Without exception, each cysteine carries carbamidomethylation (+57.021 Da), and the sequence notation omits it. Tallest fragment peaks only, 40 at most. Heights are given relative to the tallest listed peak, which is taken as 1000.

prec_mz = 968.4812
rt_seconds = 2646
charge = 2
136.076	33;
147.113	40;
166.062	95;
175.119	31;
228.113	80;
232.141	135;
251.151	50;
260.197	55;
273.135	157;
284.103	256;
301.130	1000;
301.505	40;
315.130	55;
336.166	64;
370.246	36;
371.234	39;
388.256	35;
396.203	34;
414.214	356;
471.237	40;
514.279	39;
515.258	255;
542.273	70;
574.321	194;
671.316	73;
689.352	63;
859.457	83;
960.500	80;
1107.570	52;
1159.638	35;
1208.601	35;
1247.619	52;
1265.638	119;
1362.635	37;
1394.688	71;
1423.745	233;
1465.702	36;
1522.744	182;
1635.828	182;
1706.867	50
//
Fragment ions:
136.076 Y immonium
147.113 y_1+
251.151 internal-HL
260.197 y_2+
273.135 a_2+
301.130 b_2+
315.130 internal-GEQ
370.246 y_3-H2O+
371.234 y_3-NH3+
388.256 y_3+
396.203 b_3-H2O+
414.214 b_3+
471.237 b_4+
514.279 a_5+
542.273 b_5+
574.321 y_5+
671.316 b_6+
689.352 y_6+
859.457 y_8+
960.500 y_9+
1107.570 y_10+
1247.619 b_12+
1265.638 y_12+
1362.635 b_13+
1394.688 y_13+
1522.744 y_15+
1635.828 y_16+
Leading candidate: YHLGAEGTFTGLDGEQIK
Estimated probability: 99%
Could also be: -
Monoisotopic mass: 1934.9374 Da
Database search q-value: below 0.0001
Source protein: Multifunctional oxoglutarate decarboxylase/oxoglutarate dehydrogenase thiamine pyrophosphate-binding subunit/dihydrolipoyllysine-residue succinyltransferase subunit (OGH68_24680, A0ABY6IBF5)
Organism: Streptomyces peucetius
Neutral mass: 1934.948 Da

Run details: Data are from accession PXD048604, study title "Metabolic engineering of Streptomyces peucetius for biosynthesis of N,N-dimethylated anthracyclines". The origin of the sample is Streptomyces peucetius subsp. caesius. The sample was digested using trypsin. Instrument = Q Exactive HF; fragmentation = HCD.